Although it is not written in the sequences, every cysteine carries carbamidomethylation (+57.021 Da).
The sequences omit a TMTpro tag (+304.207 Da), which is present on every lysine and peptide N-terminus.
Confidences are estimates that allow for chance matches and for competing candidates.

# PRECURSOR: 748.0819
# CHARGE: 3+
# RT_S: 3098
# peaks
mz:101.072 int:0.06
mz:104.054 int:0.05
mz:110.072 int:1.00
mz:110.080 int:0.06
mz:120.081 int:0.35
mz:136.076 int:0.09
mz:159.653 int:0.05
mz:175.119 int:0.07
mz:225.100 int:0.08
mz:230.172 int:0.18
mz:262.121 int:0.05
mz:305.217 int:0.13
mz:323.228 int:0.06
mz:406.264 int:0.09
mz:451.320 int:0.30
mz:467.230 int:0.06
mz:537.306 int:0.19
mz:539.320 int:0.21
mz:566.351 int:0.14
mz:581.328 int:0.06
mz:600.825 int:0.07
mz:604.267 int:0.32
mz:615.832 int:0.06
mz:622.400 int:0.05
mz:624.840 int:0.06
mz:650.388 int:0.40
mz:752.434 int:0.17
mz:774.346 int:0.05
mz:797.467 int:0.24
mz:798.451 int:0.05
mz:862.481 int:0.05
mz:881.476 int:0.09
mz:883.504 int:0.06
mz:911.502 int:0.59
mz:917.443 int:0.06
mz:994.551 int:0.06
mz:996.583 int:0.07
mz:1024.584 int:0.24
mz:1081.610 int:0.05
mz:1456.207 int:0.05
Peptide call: TMLFNIHSLEWDK
Conf.: firm
Close rivals: n/a
Modifications: only the fixed ones
Chemical formula: C91[13C]14H162N20[15N]4O27S
Monoisotopic mass: 2241.2113 Da
Observed mass: 2241.224 Da
Peak annotations: 451.32 -> y1, 566.35 -> y2, 752.43 -> y3, 881.48 -> y4, 994.55 -> y5, 406.26 -> b1, 537.31 -> b2, 650.39 -> b3, 797.47 -> b4, 911.50 -> b5, 1024.58 -> b6, 581.33 -> b7++, 624.84 -> b8++, 600.83 -> y7-H2O++, 615.83 -> b8-H2O++, 622.40 -> a3, 883.50 -> a5, 225.10 -> int(HS), 262.12 -> int(FN), 467.23 -> int(HSLE), 104.05 -> M immonium, 110.07 -> H immonium, 120.08 -> F immonium, 305.22 -> whole tag

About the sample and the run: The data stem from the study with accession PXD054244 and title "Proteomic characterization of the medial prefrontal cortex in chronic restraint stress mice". The sample material stems from Mus musculus. Sample details: material: medial prefrontal cortex. The protease used was trypsin. Data were collected on Orbitrap Fusion Lumos.